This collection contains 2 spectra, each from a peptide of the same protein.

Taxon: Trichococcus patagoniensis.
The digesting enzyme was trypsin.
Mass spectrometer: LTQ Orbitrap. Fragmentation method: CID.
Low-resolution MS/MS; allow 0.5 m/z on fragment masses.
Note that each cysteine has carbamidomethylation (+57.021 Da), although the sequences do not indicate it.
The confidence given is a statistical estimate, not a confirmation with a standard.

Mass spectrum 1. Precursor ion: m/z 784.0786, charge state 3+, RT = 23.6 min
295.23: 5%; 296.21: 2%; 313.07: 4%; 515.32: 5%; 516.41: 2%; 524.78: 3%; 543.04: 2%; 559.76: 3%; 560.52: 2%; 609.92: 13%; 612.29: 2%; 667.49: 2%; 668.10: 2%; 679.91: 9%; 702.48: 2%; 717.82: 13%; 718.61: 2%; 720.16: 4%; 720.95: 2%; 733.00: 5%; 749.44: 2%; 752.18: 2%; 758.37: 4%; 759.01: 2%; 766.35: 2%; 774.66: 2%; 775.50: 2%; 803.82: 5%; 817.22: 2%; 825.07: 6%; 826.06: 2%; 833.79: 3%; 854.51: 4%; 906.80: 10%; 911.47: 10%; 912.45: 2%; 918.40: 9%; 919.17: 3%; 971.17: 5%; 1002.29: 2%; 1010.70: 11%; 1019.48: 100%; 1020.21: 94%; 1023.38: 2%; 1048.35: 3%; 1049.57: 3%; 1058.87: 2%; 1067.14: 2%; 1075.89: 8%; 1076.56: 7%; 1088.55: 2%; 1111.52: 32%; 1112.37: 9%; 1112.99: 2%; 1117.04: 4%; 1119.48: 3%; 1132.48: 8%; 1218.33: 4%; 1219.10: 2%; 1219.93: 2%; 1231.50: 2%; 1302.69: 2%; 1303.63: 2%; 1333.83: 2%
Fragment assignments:
515.32 → y4
854.51 → y7 +HSD
911.47 → y8 +G
1048.35 → y9 +H
524.78 → y9^2
1119.48 → y10 +A
609.92 → y11^2 +V
1333.83 → y12 +D
667.49 → y12^2
774.66 → y14^2 +TI
825.07 → y15^2 +T
906.80 → y16^2 +Y
971.17 → y17^2 +E
1019.48 → y18^2 +P
679.91 → y18^3
1075.89 → y19^2 +I
717.82 → y19^3
1111.52 → y20^2 +A
313.07 → b3 +KAI
702.48 → b6 +PEY
1132.48 → b10
1231.50 → b11 +V
1302.69 → b12 +A
918.40 → b17^2
1010.70 → y18-H2O^2
295.23 → b3-H2O
912.45 → y8 13C
1303.63 → b12 13C
Sequences that fit:
1. KAIPEYTTIDVAHGHSDQVIR [firm]

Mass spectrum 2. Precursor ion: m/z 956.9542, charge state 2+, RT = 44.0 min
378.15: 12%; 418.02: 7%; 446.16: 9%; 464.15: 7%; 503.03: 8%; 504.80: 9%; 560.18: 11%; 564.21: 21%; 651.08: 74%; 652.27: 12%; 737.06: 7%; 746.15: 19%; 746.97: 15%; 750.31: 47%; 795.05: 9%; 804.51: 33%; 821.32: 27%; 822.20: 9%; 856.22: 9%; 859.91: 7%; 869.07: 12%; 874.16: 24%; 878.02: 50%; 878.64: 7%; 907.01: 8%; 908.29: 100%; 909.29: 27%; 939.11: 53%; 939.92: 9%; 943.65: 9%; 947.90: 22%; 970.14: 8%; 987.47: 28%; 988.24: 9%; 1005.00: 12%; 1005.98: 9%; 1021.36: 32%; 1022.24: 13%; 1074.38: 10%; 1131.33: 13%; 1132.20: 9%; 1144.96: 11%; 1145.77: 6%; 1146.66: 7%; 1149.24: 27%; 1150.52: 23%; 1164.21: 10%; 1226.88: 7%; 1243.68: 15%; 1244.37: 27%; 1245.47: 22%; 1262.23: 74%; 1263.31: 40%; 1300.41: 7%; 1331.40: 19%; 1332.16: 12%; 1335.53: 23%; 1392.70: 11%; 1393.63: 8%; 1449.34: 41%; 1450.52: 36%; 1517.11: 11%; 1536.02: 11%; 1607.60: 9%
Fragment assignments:
378.15 → y3 +CAK
564.21 → y4 +W
651.08 → y5 +S
750.31 → y6 +V
821.32 → y7 +A
908.29 → y8 +S
1021.36 → y9 +L
1149.24 → y10 +Q
1335.53 → y11 +W
1392.70 → y12 +G
1449.34 → y13 +G
1607.60 → y15 +GT
804.51 → y15^2
878.02 → y16^2 +F
464.15 → b5
1262.23 → b13
1131.33 → y10-H2O
446.16 → b5-H2O
503.03 → b6-H2O
560.18 → b7-H2O
746.15 → b8-H2O
874.16 → b9-H2O
987.47 → b10-H2O
1074.38 → b11-H2O
1244.37 → b13-H2O
1331.40 → b14-H2O
947.90 → prec-H2O^2
652.27 → y5 13C
822.20 → y7 13C
909.29 → y8 13C
1022.24 → y9 13C
1132.20 → y10-H2O 13C
1263.31 → b13 13C
1393.63 → y12 13C
1450.52 → y13 13C
Sequences that fit:
1. TGFGTGGWQLSAVSWCAK [firm]

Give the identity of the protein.
GMP reductase (guaC, A0A2T5IK28).

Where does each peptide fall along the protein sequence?
KAIPEYTTIDVAHGHSDQVIR (108-128), TGFGTGGWQLSAVSWCAK (180-197).

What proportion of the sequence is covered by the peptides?
39 of the 343 residues, or 11%.